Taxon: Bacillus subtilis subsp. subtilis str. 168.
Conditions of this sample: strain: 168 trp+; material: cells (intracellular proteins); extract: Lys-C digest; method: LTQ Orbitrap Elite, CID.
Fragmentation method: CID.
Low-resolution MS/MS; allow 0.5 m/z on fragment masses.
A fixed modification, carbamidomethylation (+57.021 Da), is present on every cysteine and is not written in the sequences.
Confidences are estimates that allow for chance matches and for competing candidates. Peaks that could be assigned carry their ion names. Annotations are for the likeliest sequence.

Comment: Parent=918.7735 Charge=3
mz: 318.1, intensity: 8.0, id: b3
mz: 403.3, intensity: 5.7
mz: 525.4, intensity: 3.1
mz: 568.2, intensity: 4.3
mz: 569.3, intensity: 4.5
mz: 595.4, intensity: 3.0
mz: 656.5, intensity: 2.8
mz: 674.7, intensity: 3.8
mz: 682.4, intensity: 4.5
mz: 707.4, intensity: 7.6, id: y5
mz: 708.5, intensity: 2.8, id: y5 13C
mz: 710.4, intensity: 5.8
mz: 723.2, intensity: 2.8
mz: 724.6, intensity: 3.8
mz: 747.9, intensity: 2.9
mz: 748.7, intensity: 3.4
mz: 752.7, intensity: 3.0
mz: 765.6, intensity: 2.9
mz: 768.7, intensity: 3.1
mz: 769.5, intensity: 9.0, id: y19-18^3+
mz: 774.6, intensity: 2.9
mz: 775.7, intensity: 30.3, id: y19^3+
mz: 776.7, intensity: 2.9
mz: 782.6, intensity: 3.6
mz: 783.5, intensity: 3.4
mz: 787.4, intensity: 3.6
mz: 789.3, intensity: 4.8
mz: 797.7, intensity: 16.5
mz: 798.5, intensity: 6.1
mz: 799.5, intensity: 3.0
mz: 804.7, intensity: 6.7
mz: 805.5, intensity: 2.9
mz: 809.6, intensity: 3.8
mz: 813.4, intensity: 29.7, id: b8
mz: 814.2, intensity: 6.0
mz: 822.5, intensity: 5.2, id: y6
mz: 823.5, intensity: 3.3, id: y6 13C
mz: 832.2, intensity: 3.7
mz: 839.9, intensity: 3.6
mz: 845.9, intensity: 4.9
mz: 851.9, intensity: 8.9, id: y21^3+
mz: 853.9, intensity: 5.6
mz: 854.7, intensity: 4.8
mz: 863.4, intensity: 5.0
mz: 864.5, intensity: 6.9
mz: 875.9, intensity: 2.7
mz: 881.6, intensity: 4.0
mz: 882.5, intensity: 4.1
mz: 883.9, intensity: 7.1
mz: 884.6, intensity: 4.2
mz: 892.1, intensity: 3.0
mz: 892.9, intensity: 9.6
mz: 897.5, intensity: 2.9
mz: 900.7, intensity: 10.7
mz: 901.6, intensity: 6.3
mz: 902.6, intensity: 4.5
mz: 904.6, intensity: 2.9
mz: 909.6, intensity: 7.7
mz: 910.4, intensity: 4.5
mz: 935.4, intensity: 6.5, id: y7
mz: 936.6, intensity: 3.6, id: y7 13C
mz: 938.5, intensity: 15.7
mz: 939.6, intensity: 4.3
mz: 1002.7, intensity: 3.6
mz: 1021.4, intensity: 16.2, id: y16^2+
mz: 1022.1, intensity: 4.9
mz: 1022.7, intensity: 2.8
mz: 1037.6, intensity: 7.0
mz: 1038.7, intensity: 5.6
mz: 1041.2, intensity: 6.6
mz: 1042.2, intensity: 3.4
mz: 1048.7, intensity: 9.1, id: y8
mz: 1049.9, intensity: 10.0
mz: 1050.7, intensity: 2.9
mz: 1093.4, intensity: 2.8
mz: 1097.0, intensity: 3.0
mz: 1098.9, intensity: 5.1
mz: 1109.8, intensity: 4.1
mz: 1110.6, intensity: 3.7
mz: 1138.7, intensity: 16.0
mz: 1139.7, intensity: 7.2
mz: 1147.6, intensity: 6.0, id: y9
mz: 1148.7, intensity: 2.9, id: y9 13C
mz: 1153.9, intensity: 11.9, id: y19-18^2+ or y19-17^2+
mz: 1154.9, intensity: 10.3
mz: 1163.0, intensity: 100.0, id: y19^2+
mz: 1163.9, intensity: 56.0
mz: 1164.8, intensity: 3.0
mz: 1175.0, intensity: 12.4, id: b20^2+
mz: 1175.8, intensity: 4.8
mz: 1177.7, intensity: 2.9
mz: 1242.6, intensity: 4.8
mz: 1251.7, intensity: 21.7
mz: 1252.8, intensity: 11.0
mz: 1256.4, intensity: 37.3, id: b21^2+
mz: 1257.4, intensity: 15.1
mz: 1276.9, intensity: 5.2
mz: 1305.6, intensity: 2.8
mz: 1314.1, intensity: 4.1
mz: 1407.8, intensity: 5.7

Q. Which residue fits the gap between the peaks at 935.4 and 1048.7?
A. Delta = 113.3; match: leucine or isoleucine (L/I) (residue mass 113.1).

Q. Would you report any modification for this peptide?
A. No, none.

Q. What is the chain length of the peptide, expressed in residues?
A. 23 residues in total.

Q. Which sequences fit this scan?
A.
1. SDDIPADVRMESYQVLLDHYYPK (99%)

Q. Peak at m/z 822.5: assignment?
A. At m/z 822.5 the ion is y6, which denotes the last 6 residues (DHYYPK), charge 1+.

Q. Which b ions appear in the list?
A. b3, b8, b20 and b21.

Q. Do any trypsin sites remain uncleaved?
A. Missed cleavages: 1; C-terminal to R9.

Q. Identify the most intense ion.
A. The peak at m/z 1163.0 is y19^2+: the last 19 residues (PADVRMESYQVLLDHYYPK), charge 2+.